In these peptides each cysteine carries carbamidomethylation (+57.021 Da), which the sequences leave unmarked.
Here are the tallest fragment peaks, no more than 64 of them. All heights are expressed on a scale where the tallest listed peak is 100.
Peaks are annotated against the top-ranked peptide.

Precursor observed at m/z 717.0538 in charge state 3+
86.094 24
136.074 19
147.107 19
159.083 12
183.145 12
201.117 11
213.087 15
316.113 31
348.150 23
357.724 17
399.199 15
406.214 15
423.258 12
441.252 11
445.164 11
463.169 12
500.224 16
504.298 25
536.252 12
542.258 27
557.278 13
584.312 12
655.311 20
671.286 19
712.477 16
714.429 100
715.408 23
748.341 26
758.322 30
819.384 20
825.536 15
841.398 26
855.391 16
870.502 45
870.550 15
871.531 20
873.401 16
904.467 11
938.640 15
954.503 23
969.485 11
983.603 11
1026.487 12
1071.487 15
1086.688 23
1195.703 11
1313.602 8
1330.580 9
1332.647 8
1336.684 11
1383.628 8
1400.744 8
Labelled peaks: y4 = 504.298; y6 +PI = 714.429; y6²⁺ = 357.724; y9 +IGV = 983.603; y11 +PD = 1195.703; b8 = 954.503; b12 = 1336.684; internal-VPIM = 441.252; L/I immonium = 86.094
Leading candidate: LPSEDLLWPDIGVPIMVVR
Confidence: good, 90%
Modified residues: none; Elemental formula: C100H161N23O27S; Theoretical neutral mass: 2148.1653 Da; Explained intensity: 24%; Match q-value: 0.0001; Protein's organism: Homo sapiens; Precursor neutral mass: 2148.140 Da; Residues whose order the peaks leave open: L1-W8, P9-D10, I11-G12, P14-I15, M16-R19

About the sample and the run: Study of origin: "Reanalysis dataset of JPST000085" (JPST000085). Sample: Homo sapiens. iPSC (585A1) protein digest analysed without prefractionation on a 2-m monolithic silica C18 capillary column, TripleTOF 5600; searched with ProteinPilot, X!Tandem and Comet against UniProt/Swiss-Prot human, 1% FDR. Sample conditions: strain: 585A1 induced pluripotent stem cell line; material: cells. Peptides were generated by digestion with trypsin. Recorded on TripleTOF 5600.